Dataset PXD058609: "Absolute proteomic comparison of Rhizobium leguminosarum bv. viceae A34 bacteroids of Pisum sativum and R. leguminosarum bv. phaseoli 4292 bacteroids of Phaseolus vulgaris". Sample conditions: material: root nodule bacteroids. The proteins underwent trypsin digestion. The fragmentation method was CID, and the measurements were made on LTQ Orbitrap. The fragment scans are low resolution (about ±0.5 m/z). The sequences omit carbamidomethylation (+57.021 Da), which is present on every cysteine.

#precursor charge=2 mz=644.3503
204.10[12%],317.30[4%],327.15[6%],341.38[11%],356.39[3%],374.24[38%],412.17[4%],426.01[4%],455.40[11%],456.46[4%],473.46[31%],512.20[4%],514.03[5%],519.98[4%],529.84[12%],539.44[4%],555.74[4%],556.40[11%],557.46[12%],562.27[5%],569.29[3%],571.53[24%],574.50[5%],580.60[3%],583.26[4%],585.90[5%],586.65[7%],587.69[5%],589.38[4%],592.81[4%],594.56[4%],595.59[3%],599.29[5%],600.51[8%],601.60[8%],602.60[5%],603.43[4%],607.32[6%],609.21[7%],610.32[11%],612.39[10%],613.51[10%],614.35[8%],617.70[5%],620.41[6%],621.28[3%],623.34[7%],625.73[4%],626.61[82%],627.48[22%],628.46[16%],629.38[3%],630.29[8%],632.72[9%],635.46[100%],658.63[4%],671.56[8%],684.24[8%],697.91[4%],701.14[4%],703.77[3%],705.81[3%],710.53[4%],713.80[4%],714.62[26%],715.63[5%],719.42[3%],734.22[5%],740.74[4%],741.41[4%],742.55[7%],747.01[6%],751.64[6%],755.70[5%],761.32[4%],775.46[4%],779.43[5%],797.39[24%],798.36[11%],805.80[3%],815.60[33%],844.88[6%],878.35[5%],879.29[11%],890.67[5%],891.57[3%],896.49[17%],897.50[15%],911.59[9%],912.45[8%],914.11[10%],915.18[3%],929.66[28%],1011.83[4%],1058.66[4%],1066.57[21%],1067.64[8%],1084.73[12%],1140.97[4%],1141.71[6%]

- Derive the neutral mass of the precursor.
  The calculation (m/z − 1.00728) × 2 returns 1286.686 Da.

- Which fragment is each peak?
  * 204.10 = y2 +GK
* 317.30 = y3 +L
* 374.24 = y4 +G
* 473.46 = y5 +V
* 586.65 = y6 +I
* 714.62 = y8 +AG
* 815.60 = y9 +T
* 929.66 = y10 +N
* 1058.66 = y11 +E
* 529.84 = y11 2+
* 574.50 = b6
* 1084.73 = b12
* 356.39 = y4-H2O
* 911.59 = y10-H2O
* 341.38 = b4-H2O
* 556.40 = b6-H2O
* 557.46 = b6-NH3
* 797.39 = b9-H2O
* 896.49 = b10-H2O
* 1066.57 = b12-H2O
* 455.40 = b5-H2O or y5-H2O
* 635.46 = p-H2O 2+
* 715.63 = y8 M+1
* 798.36 = b9-H2O M+1

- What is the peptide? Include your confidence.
  AGTENTAGIVGLGK
Est. probability: 0.99

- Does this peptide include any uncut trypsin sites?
  No missed sites.

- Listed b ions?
  b6 and b12.

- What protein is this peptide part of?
  Cysteine desulfurase (GGE66_006465, A0A7W9ZZ26, Rhizobium leguminosarum), residues 236 to 249.